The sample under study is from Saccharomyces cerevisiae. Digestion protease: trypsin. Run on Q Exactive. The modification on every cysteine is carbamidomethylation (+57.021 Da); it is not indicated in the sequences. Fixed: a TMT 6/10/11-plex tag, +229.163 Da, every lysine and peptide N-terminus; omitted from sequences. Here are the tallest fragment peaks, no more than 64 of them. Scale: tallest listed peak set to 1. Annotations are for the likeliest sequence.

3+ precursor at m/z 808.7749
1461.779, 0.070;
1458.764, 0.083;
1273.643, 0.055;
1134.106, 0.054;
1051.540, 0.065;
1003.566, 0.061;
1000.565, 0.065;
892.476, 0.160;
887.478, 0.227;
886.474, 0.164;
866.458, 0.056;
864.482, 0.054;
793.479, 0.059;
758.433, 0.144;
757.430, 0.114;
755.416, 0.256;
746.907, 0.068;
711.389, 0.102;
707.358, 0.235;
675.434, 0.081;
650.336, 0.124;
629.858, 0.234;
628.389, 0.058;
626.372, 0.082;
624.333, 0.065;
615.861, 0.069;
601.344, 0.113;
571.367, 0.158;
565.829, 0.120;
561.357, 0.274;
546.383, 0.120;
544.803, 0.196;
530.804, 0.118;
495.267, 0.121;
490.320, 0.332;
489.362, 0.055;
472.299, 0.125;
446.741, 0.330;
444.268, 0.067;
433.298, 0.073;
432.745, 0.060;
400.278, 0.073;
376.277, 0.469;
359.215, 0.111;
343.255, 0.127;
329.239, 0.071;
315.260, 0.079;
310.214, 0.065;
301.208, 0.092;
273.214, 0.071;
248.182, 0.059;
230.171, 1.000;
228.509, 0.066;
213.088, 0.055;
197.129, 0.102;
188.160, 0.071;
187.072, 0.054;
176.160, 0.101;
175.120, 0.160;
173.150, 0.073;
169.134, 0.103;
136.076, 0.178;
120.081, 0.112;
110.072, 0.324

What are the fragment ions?
230.171  cleaved tag
376.277  y1
629.858  b7^2+
136.076  imm(Y)
565.829  b6^2+
546.383  y3
711.389  b8^2+
329.239  b1
746.907  b9^2+
444.268  b2
1003.566  y7
866.458  b11-18^2+
489.362  y2

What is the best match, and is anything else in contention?
VDKEAEQYAEQEGIK
Confidence: 0.99

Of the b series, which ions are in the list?
b1, b2, b6, b7, b8 and b9.

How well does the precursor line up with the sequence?
By calculation the m/z is 808.7790, which means an error of -5.1 ppm.